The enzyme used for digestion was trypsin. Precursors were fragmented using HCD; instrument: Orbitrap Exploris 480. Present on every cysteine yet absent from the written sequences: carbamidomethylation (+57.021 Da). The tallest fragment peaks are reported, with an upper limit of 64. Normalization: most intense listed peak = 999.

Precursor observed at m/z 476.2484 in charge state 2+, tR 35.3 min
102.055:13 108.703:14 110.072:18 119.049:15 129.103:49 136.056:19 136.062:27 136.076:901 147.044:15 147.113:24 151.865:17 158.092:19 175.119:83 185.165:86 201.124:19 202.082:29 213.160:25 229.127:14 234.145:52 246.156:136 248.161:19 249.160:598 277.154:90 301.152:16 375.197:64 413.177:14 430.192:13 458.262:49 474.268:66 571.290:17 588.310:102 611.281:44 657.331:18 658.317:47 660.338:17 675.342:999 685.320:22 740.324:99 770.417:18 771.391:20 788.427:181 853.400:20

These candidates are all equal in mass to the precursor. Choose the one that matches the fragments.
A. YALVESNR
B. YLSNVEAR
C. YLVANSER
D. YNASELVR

Answer B: YLSNVEAR.

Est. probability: 99%
Fragment ions: 102.06: immonium E | 136.08: immonium Y | 158.09: y1-NH3 | 175.12: y1 | 201.12: internal-LS | 202.08: internal-SN | 229.13: y2-NH3 | 246.16: y2 | 249.16: a2 | 277.15: b2 | 301.15: internal-SNV | 375.20: y3 | 430.19: internal-SNVE | 474.27: y4 | 588.31: y5 | 657.33: y6-H2O | 658.32: y6-NH3 | 675.34: y6 | 770.42: y7-H2O | 771.39: y7-NH3 | 788.43: y7